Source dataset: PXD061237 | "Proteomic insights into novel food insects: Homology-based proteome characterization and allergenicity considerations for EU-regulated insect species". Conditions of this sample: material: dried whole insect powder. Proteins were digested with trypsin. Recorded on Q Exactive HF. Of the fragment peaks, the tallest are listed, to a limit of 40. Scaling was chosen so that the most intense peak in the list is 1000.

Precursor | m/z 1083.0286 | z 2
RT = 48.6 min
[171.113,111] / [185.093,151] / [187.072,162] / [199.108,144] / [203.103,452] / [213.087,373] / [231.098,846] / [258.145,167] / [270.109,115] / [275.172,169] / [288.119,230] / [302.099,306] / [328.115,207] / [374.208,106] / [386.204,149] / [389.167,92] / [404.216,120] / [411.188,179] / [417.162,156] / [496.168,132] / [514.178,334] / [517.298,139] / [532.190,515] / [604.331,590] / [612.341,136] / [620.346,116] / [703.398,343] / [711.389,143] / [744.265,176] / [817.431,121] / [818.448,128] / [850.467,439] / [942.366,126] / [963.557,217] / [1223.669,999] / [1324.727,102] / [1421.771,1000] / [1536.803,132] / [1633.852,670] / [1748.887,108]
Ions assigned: 171.113 (internal PT-CO) | 187.072 (internal EG) | 199.108 (internal PT) | 203.103 (a2) | 213.087 (b2-H2O) | 231.098 (b2) | 258.145 (y2-NH3) | 270.109 (b3-H2O) | 275.172 (y2) | 288.119 (b3) | 302.099 (internal GED) | 328.115 (internal DPD) | 374.208 (internal PYL) | 386.204 (y3-H2O) | 389.167 (a4) | 404.216 (y3) | 411.188 (internal PDPT) | 417.162 (b4) | 514.178 (b5-H2O) | 517.298 (y4) | 532.190 (b5) | 604.331 (y5) | 612.341 (y10 2+) | 620.346 (internal PYLFV) | 703.398 (y6) | 711.389 (y12 2+) | 744.265 (b7) | 817.431 (y14 2+) | 850.467 (y7) | 942.366 (b9) | 963.557 (y8) | 1223.669 (y10) | 1324.727 (y11) | 1421.771 (y12) | 1536.803 (y13) | 1633.852 (y14) | 1748.887 (y15)
Sequence: TEGEDPDPTPYLFVSLEQK
Confidence in the match: near certain, 99%
Modified residues: none
Molecular formula: C97H145N21O35
Calculated mass: 2164.0212 Da
Explained intensity: 96%
Backbone bonds with an ion: 15 of 18
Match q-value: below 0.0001
Protein: Myosin heavy chain isoform L (Mhc, A0A1B1NJ80)
Protein positions: 8-26